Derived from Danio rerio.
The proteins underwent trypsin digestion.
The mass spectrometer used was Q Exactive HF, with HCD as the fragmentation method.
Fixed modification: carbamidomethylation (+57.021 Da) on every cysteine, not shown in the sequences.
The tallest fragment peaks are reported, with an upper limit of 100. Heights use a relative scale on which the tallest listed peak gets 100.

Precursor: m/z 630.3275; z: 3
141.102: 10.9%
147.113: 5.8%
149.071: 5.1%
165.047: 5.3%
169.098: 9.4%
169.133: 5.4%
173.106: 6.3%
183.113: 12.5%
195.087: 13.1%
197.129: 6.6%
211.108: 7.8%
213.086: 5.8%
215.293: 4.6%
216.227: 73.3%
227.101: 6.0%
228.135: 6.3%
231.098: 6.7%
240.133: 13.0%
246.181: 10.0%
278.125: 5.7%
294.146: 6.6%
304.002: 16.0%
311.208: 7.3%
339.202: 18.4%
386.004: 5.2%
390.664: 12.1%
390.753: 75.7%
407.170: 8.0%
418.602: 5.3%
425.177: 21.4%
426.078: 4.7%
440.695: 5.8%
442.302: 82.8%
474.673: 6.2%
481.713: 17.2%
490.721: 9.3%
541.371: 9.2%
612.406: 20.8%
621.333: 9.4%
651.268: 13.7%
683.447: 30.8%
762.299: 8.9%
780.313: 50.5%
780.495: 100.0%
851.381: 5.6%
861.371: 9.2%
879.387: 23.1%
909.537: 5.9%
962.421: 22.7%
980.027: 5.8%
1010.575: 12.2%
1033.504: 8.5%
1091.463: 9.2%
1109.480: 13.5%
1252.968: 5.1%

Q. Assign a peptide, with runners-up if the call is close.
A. GHTEPEEVTEPAAVPVVK
Chance of being right: 99%

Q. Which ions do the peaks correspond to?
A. 780.495 [y8] | 442.302 [y4] | 390.753 [y8++] | 780.313 [b7] | 683.447 [y7] | 879.387 [b8] | 962.421 [b9-H2O] | 425.177 [b4] | 612.406 [y6] | 339.202 [PAAV internal] | 481.713 [b9-H2O++] | 651.268 [b6] | 1109.480 [b10] | 195.087 [b2] | 240.133 [PAA internal] | 1010.575 [y10] | 390.664 [b7++] | 141.102 [PA-CO internal] | 246.181 [y2] | 169.098 [PA internal] | 490.721 [b9++] | 861.371 [b8-H2O] | 1091.463 [b10-H2O] | 541.371 [y5] | 762.299 [b7-H2O] | 407.170 [b4-H2O] | 231.098 [TE internal] | 197.129 [VP internal] | 227.101 [EP internal] | 909.537 [y9] | 147.113 [y1] | 213.086 [TE-H2O internal] | 278.125 [b3-H2O] | 169.133 [VP-CO internal]

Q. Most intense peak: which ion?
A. At m/z 780.495 the ion is y8, which denotes the last 8 residues (PAAVPVVK), charge 1+.

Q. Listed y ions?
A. y1, y2, y4, y5, y6, y7, y8, y9 and y10.

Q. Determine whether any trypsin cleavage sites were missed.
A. None present.

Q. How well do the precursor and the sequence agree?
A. m/z (calc) = 630.3265; error = +1.5 ppm.